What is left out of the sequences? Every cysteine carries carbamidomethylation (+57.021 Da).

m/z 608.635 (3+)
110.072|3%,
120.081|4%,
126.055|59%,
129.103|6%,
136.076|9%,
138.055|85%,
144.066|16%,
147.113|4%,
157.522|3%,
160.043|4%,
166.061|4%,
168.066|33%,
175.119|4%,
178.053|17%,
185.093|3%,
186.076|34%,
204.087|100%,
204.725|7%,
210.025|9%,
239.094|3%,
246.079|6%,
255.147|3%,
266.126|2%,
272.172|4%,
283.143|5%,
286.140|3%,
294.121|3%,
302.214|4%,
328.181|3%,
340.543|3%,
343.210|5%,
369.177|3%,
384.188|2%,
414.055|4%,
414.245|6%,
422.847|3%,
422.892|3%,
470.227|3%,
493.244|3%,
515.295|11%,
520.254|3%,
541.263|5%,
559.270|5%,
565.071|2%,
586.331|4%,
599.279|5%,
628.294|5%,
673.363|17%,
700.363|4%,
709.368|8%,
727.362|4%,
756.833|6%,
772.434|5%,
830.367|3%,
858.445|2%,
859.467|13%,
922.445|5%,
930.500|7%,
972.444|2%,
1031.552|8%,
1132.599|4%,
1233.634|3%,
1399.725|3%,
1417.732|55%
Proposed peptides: {"SPTTTASVSATAAPR with O-linked sugar of composition HexNAc2 (+406.159 Da); the site is not settled": "good, 90%"}
Precursor neutral mass: 1822.883 Da
Assignments: 204.09 oxonium HexNAc; 138.06 oxonium HexNAc fragment; 1417.73 Y0; 186.08 oxonium HexNAc-H2O; 168.07 oxonium HexNAc-2H2O; 673.36 y7; 144.07 oxonium HexNAc fragment; 859.47 y9; 515.30 y5; 709.37 Y0++; 1031.55 y11; 930.50 y10; 414.25 y4; 541.26 b6-H2O; 772.43 y8; 559.27 b6; 343.21 y3; 628.29 b7-H2O; 175.12 y1; 586.33 y6; 727.36 b8-H2O; 272.17 y2; 1132.60 y12; 286.14 b3; 1233.63 y13; 369.18 b4-H2O; 255.15 y2-NH3; 185.09 b2; 470.23 b5-H2O; 328.18 y7-H2O++

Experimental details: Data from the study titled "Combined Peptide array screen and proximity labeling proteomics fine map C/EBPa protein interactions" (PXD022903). Taxon: Homo sapiens. Sample conditions: strain: NB4; material: cells; extract: neutravidin pulldown of biotinylated proteins; method: BioID, label-free DDA, Q Exactive HF-X. Protease for the digest: trypsin. Peptide fragmentation: HCD.